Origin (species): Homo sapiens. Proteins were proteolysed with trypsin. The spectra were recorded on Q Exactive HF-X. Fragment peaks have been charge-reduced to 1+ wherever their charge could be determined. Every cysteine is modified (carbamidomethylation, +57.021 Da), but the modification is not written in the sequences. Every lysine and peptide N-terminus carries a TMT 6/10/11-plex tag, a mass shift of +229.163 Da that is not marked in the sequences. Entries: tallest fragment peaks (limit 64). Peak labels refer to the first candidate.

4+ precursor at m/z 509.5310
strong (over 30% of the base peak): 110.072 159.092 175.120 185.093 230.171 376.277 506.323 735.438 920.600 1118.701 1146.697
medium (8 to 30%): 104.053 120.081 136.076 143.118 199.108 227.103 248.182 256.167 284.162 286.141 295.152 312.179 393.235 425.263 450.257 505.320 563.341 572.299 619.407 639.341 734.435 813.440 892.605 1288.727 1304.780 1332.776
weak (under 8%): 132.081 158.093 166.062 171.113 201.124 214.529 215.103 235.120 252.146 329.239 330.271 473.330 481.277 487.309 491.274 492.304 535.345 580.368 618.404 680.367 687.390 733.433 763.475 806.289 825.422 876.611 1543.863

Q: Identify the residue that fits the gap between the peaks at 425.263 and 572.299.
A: Observed 147.036, residue mass 147.035, matched to methionine (M) with oxidation.

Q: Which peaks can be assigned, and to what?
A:
mz,ion
175.120,y1
312.179,y2
425.263,y3
572.299,y4
235.120,y5+++
393.235,b1
450.257,b2
563.341,b3
920.600,b4
1146.697,b6
1332.776,b7
158.093,y1-NH3
295.152,y2-NH3
639.341,y5-CH4SO
825.422,y6-CH4SO
535.345,a3
892.605,a4
1118.701,a6
1304.780,a7
143.118,int. GI-CO
171.113,int. GI
199.108,int. PE-CO
227.103,int. PE
104.053,M immonium
110.072,H immonium
136.076,Y immonium
159.092,W immonium
230.171,tag ion

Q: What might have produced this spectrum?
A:
- YGIKPEWMM[Oxidation]IHR (85%)
- YGIKPEWM[Oxidation]MIHR (10%)
Too few site-determining ions to place the modification firmly.

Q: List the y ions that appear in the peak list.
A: y1, y2, y3, y4 and y5.

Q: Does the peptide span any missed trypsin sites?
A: No missed sites.